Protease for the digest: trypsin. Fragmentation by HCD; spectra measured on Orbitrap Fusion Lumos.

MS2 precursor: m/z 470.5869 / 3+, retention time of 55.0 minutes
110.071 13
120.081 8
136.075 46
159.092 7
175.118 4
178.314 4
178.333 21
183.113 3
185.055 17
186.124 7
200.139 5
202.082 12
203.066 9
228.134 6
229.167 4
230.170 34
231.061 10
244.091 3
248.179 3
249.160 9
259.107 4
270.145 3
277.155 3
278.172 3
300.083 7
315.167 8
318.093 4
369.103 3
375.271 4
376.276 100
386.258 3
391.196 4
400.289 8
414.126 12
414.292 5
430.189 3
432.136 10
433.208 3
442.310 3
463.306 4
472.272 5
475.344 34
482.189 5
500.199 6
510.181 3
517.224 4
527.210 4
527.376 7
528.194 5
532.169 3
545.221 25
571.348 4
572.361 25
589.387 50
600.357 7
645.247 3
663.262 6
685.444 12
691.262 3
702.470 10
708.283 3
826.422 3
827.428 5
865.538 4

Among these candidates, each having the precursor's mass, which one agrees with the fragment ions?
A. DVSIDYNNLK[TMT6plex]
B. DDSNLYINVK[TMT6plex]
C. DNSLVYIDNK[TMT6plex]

Chosen: B (DDSNLYINVK[TMT6plex]). b and y ions that find a matching peak: 1 for A, 10 for B and 2 for C.

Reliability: 0.99
Labelled peaks: {"136.075": "imm. Y", "200.139": "internal NL-CO", "202.082": "internal SN", "203.066": "a2", "228.134": "internal NL", "230.170": "tag ion", "231.061": "b2", "249.160": "internal LY-CO", "277.155": "internal LY", "300.083": "b3-H2O", "315.167": "internal SNL", "318.093": "b3", "376.276": "y1", "391.196": "internal NLY", "414.126": "b4-H2O", "432.136": "b4", "475.344": "y2", "517.224": "a5", "527.210": "b5-H2O", "528.194": "b5-NH3", "545.221": "b5", "572.361": "y3-NH3", "589.387": "y3", "685.444": "y4-NH3", "691.262": "b6-NH3", "702.470": "y4", "708.283": "b6", "865.538": "y5"}